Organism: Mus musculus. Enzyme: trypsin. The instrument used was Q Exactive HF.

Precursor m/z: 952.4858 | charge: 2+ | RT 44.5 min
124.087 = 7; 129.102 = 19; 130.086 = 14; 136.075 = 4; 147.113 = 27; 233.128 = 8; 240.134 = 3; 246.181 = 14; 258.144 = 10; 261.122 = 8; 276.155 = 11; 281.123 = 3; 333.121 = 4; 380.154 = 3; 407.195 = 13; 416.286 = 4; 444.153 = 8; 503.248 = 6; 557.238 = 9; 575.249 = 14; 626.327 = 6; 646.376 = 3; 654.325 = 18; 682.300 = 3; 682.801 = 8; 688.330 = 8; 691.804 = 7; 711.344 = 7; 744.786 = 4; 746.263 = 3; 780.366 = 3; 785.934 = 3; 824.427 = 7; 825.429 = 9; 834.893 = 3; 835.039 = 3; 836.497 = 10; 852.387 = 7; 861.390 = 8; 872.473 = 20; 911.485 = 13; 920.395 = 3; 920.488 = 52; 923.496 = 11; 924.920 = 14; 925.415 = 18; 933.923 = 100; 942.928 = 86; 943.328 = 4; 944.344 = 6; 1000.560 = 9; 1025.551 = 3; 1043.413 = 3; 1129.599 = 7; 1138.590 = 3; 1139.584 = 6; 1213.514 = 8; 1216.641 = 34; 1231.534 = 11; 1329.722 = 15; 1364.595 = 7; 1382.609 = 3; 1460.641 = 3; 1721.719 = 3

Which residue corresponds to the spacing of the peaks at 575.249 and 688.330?
Subtraction gives 113.081, which matches the residue mass of leucine or isoleucine (L/I) (113.084).

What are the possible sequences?
EGM[+15.9949]QLISEKPETEAVVK (near certain)

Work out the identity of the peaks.
920.49 = prec-CH4SO^2, 1216.64 = y11, 147.11 = y1, 872.47 = y8, 129.10 = y1-H2O, 1329.72 = y12, 575.25 = b5, 246.18 = y2, 130.09 = y1-NH3, 1000.56 = y9, 557.24 = b5-H2O, 444.15 = b4-H2O, 688.33 = b6, 1129.60 = y10, 416.29 = y4, 333.12 = GM[+15.9949]Q internal, 785.93 = y14^2, 780.37 = b14^2, 646.38 = y6